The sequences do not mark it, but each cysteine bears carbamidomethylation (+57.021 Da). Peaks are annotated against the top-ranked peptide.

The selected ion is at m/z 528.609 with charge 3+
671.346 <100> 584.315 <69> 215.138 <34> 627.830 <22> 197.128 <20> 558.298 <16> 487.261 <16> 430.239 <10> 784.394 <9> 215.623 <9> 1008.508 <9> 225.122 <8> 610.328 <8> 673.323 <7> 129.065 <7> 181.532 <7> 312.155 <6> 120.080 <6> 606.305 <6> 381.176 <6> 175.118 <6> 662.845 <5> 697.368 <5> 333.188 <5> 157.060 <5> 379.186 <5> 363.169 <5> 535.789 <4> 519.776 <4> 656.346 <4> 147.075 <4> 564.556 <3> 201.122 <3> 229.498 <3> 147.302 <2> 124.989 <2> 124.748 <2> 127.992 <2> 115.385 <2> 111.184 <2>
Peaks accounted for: {"internal AG": 129.065, "y1": 175.118, "internal IS": 201.122, "a2": 215.138, "y4 2+": 215.623, "b2-H2O": 225.122, "b3-H2O": 312.155, "y3": 333.188, "y4": 430.239, "y5": 487.261, "y10 2+": 535.789, "y6": 558.298, "y11 2+": 584.315, "internal PRIQD": 610.328, "y12 2+": 627.830, "y13 2+": 671.346, "y7": 673.323, "b9-H2O": 1008.508}
Plausible peptides: {"EISSPRIQDAGPASR": "very high, 99%"}
Matched intensity: 75% | Backbone bonds with an ion: 10 of 14 | Protein: Zinc finger CCCH-type antiviral protein 1 (ZC3HAV1, Q7Z2W4) | Residues: 456-470 | Organism: Homo sapiens | Neutral mass: 1582.805 Da | Order taken from the database: E1-I2, R6-Q8, A13-S14

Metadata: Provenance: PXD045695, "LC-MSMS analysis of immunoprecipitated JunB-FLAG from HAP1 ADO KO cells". This one is from Homo sapiens. The study asks whether N-terminal cysteine proteins are acetylated by NatA or oxidised by the oxygen-sensing enzyme ADO. Here, FLAG-tagged JunB was immunoprecipitated from ADO knockout HAP1 cells treated with control siRNA or siRNA against NAA10 or NAA20, with two biological replicates each. The JunB N-terminal acetylation status was then determined by LC-MS/MS. Sample conditions: strain: HAP1; material: cells; genotype: ADO knockout, transfected with JUNB-FLAG plasmid; health: chronic myelogenous leukemia derived cell line; treatment: non-targeting control siRNA; dose: 25 nM siRNA; medium: IMDM; extract: JUNB-FLAG immunoprecipitation (Flag-Trap), Arg-C digest. Peptides were fragmented with HCD and the spectra were recorded on Orbitrap Eclipse.